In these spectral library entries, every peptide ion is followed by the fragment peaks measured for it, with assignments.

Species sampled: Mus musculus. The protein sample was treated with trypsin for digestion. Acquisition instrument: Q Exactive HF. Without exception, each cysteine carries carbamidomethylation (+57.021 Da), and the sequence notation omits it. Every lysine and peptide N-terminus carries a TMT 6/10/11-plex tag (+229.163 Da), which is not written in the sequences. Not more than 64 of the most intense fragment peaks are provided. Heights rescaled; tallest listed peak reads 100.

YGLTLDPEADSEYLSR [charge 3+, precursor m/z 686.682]
101.072: 5
102.056: 14 immonium E
110.072: 15
112.088: 7 immonium R-17
115.087: 6
116.071: 7
120.081: 17
136.076: 26 immonium Y
158.093: 13 y(1)-17
173.150: 6
175.119: 45 y(1)
176.160: 6
185.092: 12 internal DP-28
186.153: 6
187.144: 13 internal LT-28
188.160: 8
199.072: 7 internal SE-18
199.108: 55 internal PE-28
201.124: 5 internal LS
213.088: 10 internal DP
215.140: 8 internal LT
217.082: 11 internal SE
227.103: 55 internal PE
229.119: 11 internal LD
230.171: 100 tag ion
245.125: 17 y(2)-17
249.160: 8
262.151: 18 y(2)
298.140: 12 internal PEA
314.099: 10 internal DSE-18
330.166: 6 internal TLD
332.109: 8 internal DSE
342.130: 7 internal DPE
343.255: 5
358.209: 6 y(3)-17
365.240: 15 a(1)
375.236: 13 y(3)
376.276: 33
380.146: 13 internal SEY
385.136: 8
393.234: 28 b(1)
413.168: 13 internal DPEA
450.256: 63 b(2)
473.330: 6
535.346: 35 a(3)
538.300: 39 y(4)
563.341: 74 b(3)
620.357: 17
636.394: 15 a(4)
646.378: 40 b(4)-18
664.388: 78 b(4)
667.343: 12 y(5)
736.364: 6 y(6)-18
749.480: 7 a(5)
754.375: 68 y(6)
759.463: 6 b(5)-18
772.406: 7
777.474: 15 b(5)
869.402: 28 y(7)
892.500: 82 b(6)
940.439: 51 y(8)
1051.470: 11 y(9)-18
1069.482: 26 y(9)
1166.536: 19 y(10)
Estimated confidence: secure

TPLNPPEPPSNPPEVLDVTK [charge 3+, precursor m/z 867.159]
102.056: 6 immonium E
110.072: 17
167.082: 6
167.118: 6 internal PP-28
173.150: 5
176.160: 5
195.113: 18 internal PP
199.108: 7 internal PE-28
211.145: 3 internal PL
227.103: 29 internal PE
229.118: 4 internal EV
230.171: 49 tag ion
264.135: 4 internal PPS-18
281.125: 4 internal PSN-18
282.145: 6 internal PPS
287.192: 6
296.161: 9
299.135: 9 internal PSN
303.223: 9 a(1)
324.156: 43 internal PPE
325.187: 8 internal PLN
326.172: 12 internal PEV
331.218: 40 b(1)
351.167: 5
368.194: 9
376.276: 31 y(1)
378.178: 11
379.160: 6
384.246: 5
395.230: 9
396.188: 30 internal PPSN
414.293: 4
423.224: 13 internal PPEV
440.249: 3
448.762: 4
477.324: 42 y(2)
504.279: 5
513.361: 11 a(3)
536.309: 5 internal PPEVL
541.356: 24 b(3)
554.281: 6 internal PEVLD
576.393: 40 y(3)
610.377: 5
611.372: 3
613.865: 25 y(9)^2
627.404: 18 a(4)
637.388: 3 b(4)-18
648.334: 6 internal PLNPPE
651.336: 12 internal PPEVLD
655.399: 100 b(4)
671.394: 9
691.344: 4
691.419: 34 y(4)
719.337: 15
742.431: 13
752.453: 9 b(5)
804.504: 31 y(5)
811.456: 7 y(13)^2
903.574: 12 y(6)
950.553: 10 a(7)
978.548: 29 b(7)
1032.616: 6 y(7)
1129.669: 22 y(8)
1226.723: 17 y(9)
Estimated confidence: secure

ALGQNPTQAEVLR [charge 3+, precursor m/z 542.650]
101.071: 21 immonium Q
102.056: 10 immonium E
110.072: 42
112.088: 5 immonium R-17
115.087: 5
120.081: 15
136.076: 14
141.102: 4
143.118: 16 internal LG-28
158.093: 15 y(1)-17
169.098: 4
171.113: 13 internal LG
175.119: 47 y(1)
176.160: 4
188.160: 5
201.088: 9 internal AE
213.088: 4
214.155: 12
215.115: 4
226.083: 10
229.168: 4
230.170: 100 tag ion
232.141: 33
247.198: 4
271.177: 10 y(2)-17
273.213: 19 a(1)
283.103: 5
288.204: 4 y(2)
300.155: 3 internal AEV
301.208: 45 b(1)
301.244: 21
302.562: 11
303.177: 21
329.239: 26
376.276: 53
386.262: 3
386.297: 16 a(2)
387.272: 16 y(3)
414.292: 37 b(2)
433.298: 4
471.314: 42 b(3)
473.329: 22
488.340: 32
489.366: 17
504.335: 4
516.315: 9 y(4)
539.340: 4
555.333: 5
562.381: 9
571.378: 23 a(4)
587.352: 29 y(5)
599.373: 45 b(4)
616.402: 8
659.469: 4
668.396: 9
685.418: 11 a(5)
697.396: 4 y(6)-18
698.388: 12 y(6)-17
713.413: 31 b(5)
715.410: 29 y(6)
816.458: 19 y(7)
826.446: 5
895.501: 9 y(8)-18
913.508: 11 y(8)
Estimated confidence: probable

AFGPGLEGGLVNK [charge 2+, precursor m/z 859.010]
101.072: 4
102.056: 5 immonium E
110.072: 23
120.081: 9 immonium F
136.076: 8
155.082: 5 internal GP
158.093: 3
173.150: 4
175.087: 6
175.119: 9
176.160: 4
181.061: 2
186.153: 5
188.160: 6
212.104: 4 internal GPG
229.167: 4
230.171: 100 tag ion
244.093: 5 internal EGG
246.155: 3
273.213: 18 a(1)
301.208: 33 b(1)
301.244: 2
315.260: 5
320.140: 3
329.239: 4
342.705: 3
343.254: 8
348.135: 2
376.276: 26 y(1)
400.276: 3
420.281: 11 a(2)
443.743: 4
448.276: 28 b(2)
490.320: 16 y(2)
505.295: 14 b(3)
513.362: 2
519.351: 4
523.345: 3
547.345: 13
589.388: 9 y(3)
596.342: 2
598.377: 6
628.388: 7
659.375: 9 b(5)
684.405: 5
702.473: 2 y(4)
744.463: 7 a(6)
759.492: 3 y(5)
772.457: 6 b(6)
775.460: 3
816.516: 12 y(6)
901.501: 6 b(7)
904.493: 3
945.561: 7 y(7)
951.461: 4
958.526: 4 b(8)
1015.542: 9 b(9)
1100.637: 3 a(10)
1128.626: 5 b(10)
1212.722: 4 y(10)
1269.737: 4 y(11)
1416.803: 2 y(12)
1559.892: 4
1561.888: 2
Estimated confidence: secure

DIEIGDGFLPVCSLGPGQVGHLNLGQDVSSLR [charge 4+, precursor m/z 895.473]
103.055: 7
110.072: 15 immonium H
120.081: 100 immonium F
133.043: 13 immonium C(cam)
155.082: 7 internal GP
169.134: 49 internal PV-28
172.108: 5
173.056: 6 internal GD
175.119: 19 y(1)
177.102: 5
195.088: 7 internal GH
197.129: 26 internal PV
211.145: 4 internal LP
229.130: 7
230.077: 6 internal GDG
230.171: 15 tag ion
248.070: 7 internal CS
266.150: 6
283.141: 17 internal PGQ
331.141: 5
335.172: 8
340.162: 8 internal GPGQ
343.144: 7 internal CSL-18
345.198: 25 b(1)
353.182: 5
357.159: 17 internal PVC
361.154: 5 internal CSL
375.236: 5 y(3)
376.276: 9
394.209: 5
422.204: 5
426.181: 8
430.287: 9 a(2)
444.192: 8 internal PVCS
458.282: 20 b(2)
462.268: 11 y(4)
559.330: 9 a(3)
561.337: 36 y(5)
576.290: 6 internal PGQVGH
587.325: 81 b(3)
633.312: 5
672.414: 6 a(4)
676.363: 8 y(6)
682.399: 4 b(4)-18
700.410: 31 b(4)
746.396: 4
757.431: 10 b(5)
774.459: 5
804.423: 5 y(7)
861.444: 25 y(8)
872.458: 43 b(6)
888.973: 9 y(17)^2
917.485: 8 y(18)^2
929.480: 83 b(7)
974.529: 16 y(9)
1048.554: 30 a(8)
1071.546: 5 y(10)-17
1076.549: 48 b(8)
1088.571: 25 y(10)
1189.634: 17 b(9)
1201.656: 18 y(11)
1338.716: 8 y(12)
1395.737: 20 y(13)
1494.805: 6 y(14)
Estimated confidence: secure

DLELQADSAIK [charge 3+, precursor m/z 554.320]
101.072: 12 immonium Q
102.056: 4 immonium E
120.081: 4
141.066: 1 internal SA-18
155.081: 2
157.134: 1
159.077: 1 internal SA
183.076: 1
185.056: 2 internal DS-18
187.072: 2 internal AD
203.067: 3 internal DS
228.098: 1
230.170: 20 tag ion
242.150: 3 internal LQ
248.181: 2
256.093: 5 internal ADS-18
273.212: 2
274.104: 3 internal ADS
302.564: 1
323.748: 1
324.249: 3
345.197: 14 b(1)
350.708: 2
359.250: 2 y(1)-17
375.272: 2
376.276: 50 y(1)
415.251: 3
430.287: 5 a(2)
450.255: 1
458.282: 19 b(2)
488.359: 2
489.360: 36 y(2)
559.330: 13 a(3)
560.397: 11 y(3)
569.314: 2 b(3)-18
583.339: 2
586.320: 4
587.325: 100 b(3)
647.431: 11 y(4)
654.404: 3
672.413: 6 a(4)
682.399: 3 b(4)-18
699.413: 1
700.409: 30 b(4)
717.434: 5
762.456: 6 y(5)
800.474: 4 a(5)
828.469: 10 b(5)
833.492: 3 y(6)
899.503: 3 b(6)
1014.530: 2 b(7)
Estimated confidence: probable